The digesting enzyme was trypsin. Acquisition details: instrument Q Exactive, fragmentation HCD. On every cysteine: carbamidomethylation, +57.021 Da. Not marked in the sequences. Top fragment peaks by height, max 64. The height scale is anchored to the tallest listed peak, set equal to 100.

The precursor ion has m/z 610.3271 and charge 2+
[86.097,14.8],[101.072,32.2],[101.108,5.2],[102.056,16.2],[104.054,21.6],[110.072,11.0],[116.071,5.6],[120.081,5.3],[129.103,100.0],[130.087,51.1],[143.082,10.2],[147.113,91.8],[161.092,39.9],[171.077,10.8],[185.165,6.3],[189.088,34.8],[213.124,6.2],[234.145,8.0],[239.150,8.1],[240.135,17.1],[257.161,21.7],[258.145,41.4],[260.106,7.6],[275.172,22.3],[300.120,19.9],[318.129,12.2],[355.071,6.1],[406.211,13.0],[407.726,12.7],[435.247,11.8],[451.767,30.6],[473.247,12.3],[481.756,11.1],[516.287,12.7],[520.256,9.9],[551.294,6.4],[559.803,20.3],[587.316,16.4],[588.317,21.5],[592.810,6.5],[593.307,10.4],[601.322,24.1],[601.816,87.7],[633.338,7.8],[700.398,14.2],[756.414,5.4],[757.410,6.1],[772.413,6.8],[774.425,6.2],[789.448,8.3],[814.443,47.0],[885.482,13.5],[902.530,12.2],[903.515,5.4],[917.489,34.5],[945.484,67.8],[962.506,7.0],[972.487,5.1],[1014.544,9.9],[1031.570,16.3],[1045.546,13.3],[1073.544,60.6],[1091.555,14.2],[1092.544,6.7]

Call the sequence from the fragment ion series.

Since the precursor at m/z 610.3271 has charge 2+, its neutral mass is 1218.640 Da.

Reading from the C-terminal end, the y series starts at water plus a proton (19.018):
y1 147.113: +128.095 = K
y2 275.172: +128.059 = Q
y3 406.211: +131.039 = M
y4 520.256: +114.045 = N
y5 633.338: +113.082 = L/I
y6 789.448: +156.110 = R
y7 902.530: +113.082 = L/I
y8 1031.570: +129.040 = E
Subtract the last y ion from the whole peptide (MH+): 188.08 = possibly G + M, or S + T

Reading from the N-terminal end, the b series starts at a proton (1.007):
b2 189.088: +188.081 = possibly G + M, or S + T
b3 318.129: +129.041 = E
b5 587.316: +269.187 = possibly L/I + R
b6 700.398: +113.082 = L/I
b7 814.443: +114.045 = N
b8 945.484: +131.041 = M
b9 1073.544: +128.060 = Q
Remainder from the last b ion to MH+ minus water: 128.09 = K

Combined: (188.081 Da)ELRLNMQK. These steps give only the mass of each gap. Leu and Ile weigh the same, so both are written L.

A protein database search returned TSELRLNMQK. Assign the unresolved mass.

188.081 = TS (calculated 188.080)
Peptide mass: 1218.639 Da (calculated).

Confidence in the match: almost certain, 99%
Fragment annotation:
- immonium L/I, 86.097
- immonium Q, 101.072
- immonium K, 101.108
- immonium E, 102.056
- immonium M, 104.054
- y1-18, 129.103
- y1-17, 130.087
- y1, 147.113
- a2, 161.092
- b2-18, 171.077
- b2, 189.088
- y2-18, 257.161
- y2-17, 258.145
- int(MQ), 260.106
- y2, 275.172
- b3-18, 300.120
- b3, 318.129
- y3, 406.211
- b7^2+, 407.726
- y7^2+, 451.767
- b8^2+, 473.247
- y8^2+, 516.287
- y4, 520.256
- y9-17^2+, 551.294
- y9^2+, 559.803
- b5, 587.316
- p-18^2+, 601.322
- p-17^2+, 601.816
- y5, 633.338
- b6, 700.398
- y6-17, 772.413
- y6, 789.448
- b7, 814.443
- y7, 902.530
- a8, 917.489
- b8, 945.484
- y8-17, 1014.544
- y8, 1031.570
- a9, 1045.546
- b9, 1073.544